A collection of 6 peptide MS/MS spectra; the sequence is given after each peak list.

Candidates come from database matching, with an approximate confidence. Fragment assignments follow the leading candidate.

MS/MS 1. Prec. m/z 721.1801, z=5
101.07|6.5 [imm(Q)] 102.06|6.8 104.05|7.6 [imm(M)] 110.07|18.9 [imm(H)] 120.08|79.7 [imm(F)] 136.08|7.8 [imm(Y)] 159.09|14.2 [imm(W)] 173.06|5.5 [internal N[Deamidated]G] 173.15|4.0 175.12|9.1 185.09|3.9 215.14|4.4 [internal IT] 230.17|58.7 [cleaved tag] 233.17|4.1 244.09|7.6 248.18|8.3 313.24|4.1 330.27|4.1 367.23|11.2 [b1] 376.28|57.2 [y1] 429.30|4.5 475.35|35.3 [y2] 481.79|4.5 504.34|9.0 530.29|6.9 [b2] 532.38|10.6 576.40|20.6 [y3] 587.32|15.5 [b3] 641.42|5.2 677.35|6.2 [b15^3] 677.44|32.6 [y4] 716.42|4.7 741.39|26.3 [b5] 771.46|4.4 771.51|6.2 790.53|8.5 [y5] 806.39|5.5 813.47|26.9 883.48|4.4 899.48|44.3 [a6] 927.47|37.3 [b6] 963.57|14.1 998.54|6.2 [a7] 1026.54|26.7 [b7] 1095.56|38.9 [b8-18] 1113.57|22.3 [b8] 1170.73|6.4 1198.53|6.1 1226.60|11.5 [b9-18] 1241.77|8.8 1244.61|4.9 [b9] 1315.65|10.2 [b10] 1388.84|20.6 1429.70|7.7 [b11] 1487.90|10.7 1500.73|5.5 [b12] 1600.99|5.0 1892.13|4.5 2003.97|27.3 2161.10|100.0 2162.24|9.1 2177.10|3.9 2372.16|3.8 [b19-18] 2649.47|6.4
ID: [TMT6plex]-HYGPGWVSMANAGK[TMT6plex]DTN[Deamidated]GSQFFITTVK[TMT6plex]
Estimated confidence: fairly confident
Modified residues: a TMT 6/10/11-plex tag on the N-terminus, a TMT 6/10/11-plex tag on K14, deamidation on N17 and a TMT 6/10/11-plex tag on K27
Order not shown by the fragments: P4-G5, G13-D15, T16-F22

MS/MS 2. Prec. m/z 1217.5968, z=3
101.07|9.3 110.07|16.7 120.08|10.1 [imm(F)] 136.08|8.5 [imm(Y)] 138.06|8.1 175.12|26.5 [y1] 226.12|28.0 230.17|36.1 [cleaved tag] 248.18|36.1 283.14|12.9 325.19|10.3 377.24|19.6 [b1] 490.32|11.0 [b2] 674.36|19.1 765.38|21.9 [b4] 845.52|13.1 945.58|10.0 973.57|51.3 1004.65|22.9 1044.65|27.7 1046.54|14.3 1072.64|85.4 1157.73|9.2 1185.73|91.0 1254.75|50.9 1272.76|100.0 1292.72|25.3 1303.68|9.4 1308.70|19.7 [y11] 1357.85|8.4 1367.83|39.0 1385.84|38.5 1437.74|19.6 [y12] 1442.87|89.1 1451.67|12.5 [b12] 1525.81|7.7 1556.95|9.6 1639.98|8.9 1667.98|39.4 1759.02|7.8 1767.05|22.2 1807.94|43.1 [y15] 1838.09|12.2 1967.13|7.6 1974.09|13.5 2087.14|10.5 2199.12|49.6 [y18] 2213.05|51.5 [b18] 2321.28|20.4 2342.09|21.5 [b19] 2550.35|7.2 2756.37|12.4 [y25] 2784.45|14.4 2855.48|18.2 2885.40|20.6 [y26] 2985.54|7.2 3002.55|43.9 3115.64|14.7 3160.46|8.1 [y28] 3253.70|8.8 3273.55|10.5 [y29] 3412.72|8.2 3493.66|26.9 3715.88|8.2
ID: [TMT6plex]-FLC[Carbamidomethyl]DEGAGISGDYIDRVDEPLSC[Carbamidomethyl]SYVLTIR with an M+1 precursor
Estimated confidence: fairly confident
Modified residues: a TMT 6/10/11-plex tag on the N-terminus, carbamidomethylation on C3 and carbamidomethylation on C23
Order not shown by the fragments: C3-D4, G6-D12, Y13-D15, R16-D18, P20-I29

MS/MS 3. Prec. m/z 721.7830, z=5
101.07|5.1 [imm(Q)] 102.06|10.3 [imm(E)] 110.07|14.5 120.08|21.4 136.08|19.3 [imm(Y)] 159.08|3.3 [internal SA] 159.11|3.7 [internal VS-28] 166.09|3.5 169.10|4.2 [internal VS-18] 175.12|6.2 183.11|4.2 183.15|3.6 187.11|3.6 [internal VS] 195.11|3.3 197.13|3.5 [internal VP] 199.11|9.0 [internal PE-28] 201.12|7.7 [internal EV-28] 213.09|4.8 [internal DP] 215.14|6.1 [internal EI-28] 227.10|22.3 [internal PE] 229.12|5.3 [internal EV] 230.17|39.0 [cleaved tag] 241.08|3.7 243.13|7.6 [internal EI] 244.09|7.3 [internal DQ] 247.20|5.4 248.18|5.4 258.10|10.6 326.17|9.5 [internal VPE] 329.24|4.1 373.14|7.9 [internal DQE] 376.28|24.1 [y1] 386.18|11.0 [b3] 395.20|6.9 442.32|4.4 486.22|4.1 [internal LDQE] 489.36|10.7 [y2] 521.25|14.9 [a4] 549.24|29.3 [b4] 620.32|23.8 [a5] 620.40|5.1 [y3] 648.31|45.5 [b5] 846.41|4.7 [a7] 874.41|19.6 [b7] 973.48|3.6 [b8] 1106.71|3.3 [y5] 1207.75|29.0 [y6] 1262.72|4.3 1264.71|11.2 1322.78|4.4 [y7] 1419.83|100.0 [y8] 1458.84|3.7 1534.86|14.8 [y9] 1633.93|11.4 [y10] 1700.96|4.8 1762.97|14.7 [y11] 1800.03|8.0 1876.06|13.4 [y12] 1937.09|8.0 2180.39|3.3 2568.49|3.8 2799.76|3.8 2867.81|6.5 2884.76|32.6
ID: RDNYVPEVSALDQEIIEVDPDTK[TMT6plex]EMLK[TMT6plex]
Estimated confidence: confident
Modified residues: a TMT 6/10/11-plex tag on K23 and a TMT 6/10/11-plex tag on K27
Order not shown by the fragments: R1-N3, P6-E7, S9-I15, K23-E24

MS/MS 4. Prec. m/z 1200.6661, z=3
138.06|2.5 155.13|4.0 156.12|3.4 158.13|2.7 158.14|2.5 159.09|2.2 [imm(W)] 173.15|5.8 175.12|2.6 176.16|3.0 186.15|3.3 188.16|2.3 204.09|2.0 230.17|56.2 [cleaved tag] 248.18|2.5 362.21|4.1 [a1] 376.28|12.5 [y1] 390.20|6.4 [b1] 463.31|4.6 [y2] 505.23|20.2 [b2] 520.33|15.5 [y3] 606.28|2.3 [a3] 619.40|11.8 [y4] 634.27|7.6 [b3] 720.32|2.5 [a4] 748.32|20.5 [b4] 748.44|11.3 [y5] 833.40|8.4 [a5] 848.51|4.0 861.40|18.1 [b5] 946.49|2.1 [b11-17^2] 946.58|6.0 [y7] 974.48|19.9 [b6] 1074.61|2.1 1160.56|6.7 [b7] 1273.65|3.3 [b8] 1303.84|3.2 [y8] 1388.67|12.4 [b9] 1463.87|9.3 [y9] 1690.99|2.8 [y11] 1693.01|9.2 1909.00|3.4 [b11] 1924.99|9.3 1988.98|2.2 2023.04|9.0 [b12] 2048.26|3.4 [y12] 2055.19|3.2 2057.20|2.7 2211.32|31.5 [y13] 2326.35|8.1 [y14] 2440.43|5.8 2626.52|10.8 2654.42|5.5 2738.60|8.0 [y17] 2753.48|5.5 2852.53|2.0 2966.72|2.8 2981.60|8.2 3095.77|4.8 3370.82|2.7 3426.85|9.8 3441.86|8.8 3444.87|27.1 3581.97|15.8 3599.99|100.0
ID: [TMT6plex]-C[Carbamidomethyl]DENILWLDYK[TMT6plex]NIC[Carbamidomethyl]K[TMT6plex]VVEVGSK[TMT6plex] with an M+1 precursor
Estimated confidence: confident
Modified residues: a TMT 6/10/11-plex tag on the N-terminus, carbamidomethylation on C1, a TMT 6/10/11-plex tag on K11, carbamidomethylation on C14, a TMT 6/10/11-plex tag on K15 and a TMT 6/10/11-plex tag on K22
Order not shown by the fragments: none

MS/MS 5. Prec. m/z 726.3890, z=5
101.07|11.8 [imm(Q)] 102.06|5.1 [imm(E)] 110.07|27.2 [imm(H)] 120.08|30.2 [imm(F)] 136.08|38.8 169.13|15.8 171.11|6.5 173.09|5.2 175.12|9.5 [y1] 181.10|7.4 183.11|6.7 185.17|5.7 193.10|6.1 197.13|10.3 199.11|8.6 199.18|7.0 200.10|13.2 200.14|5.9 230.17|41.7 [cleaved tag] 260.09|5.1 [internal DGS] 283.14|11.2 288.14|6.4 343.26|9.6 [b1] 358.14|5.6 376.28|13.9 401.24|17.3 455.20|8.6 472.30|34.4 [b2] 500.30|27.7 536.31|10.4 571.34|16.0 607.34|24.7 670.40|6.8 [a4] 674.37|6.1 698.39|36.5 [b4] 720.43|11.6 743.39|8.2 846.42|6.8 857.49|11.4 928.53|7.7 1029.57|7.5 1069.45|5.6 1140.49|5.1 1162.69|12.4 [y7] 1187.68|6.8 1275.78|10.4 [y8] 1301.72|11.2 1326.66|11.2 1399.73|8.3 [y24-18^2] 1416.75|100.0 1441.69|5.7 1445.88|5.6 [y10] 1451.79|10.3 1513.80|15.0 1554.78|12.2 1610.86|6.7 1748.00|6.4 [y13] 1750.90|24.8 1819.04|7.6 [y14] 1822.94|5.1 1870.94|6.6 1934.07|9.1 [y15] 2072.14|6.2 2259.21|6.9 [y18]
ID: [TMT6plex]-IEPELDGSAQVTSHDASTNGLINFIK[TMT6plex]QQR with an M+1 precursor
Estimated confidence: fairly confident
Modified residues: a TMT 6/10/11-plex tag on the N-terminus and a TMT 6/10/11-plex tag on K26
Order not shown by the fragments: P3-E4, L5-V11, T12-H14, S17-N19, G20-L21, N23-Q28

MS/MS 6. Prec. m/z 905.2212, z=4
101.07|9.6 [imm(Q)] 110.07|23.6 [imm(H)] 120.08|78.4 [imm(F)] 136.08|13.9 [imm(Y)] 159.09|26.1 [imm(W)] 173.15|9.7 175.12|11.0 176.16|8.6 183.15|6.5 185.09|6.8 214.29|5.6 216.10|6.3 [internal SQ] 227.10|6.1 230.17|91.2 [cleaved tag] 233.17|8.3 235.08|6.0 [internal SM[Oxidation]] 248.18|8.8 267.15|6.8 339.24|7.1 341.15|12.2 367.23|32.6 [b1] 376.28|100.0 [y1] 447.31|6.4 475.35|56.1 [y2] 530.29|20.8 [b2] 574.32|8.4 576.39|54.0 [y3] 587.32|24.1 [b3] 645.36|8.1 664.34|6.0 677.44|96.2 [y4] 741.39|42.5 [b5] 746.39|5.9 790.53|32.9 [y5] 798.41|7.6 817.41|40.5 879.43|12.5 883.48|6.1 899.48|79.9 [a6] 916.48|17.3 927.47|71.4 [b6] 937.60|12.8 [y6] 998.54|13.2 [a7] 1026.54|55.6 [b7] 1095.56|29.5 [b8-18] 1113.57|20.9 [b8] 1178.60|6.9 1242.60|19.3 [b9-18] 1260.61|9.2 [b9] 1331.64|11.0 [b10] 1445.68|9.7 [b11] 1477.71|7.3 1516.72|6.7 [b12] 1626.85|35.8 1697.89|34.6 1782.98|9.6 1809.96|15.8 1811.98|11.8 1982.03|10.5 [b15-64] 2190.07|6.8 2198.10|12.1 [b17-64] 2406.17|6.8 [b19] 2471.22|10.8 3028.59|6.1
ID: [TMT6plex]-HYGPGWVSM[Oxidation]ANAGK[TMT6plex]DTN[Deamidated]GSQFFITTVK[TMT6plex]
Estimated confidence: fairly confident
Modified residues: a TMT 6/10/11-plex tag on the N-terminus, oxidation on M9, a TMT 6/10/11-plex tag on K14, deamidation on N17 and a TMT 6/10/11-plex tag on K27
Order not shown by the fragments: P4-G5, G13-S19, Q20-F21

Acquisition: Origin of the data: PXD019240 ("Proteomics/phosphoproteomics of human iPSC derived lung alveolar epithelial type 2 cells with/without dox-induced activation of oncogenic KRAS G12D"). The sample under study is from Homo sapiens. The peptides come from proteins digested with trypsin. Acquisition instrument: Q Exactive HF-X. Multiply charged fragments may be listed at their singly charged m/z, since the data were charge-deconvoluted.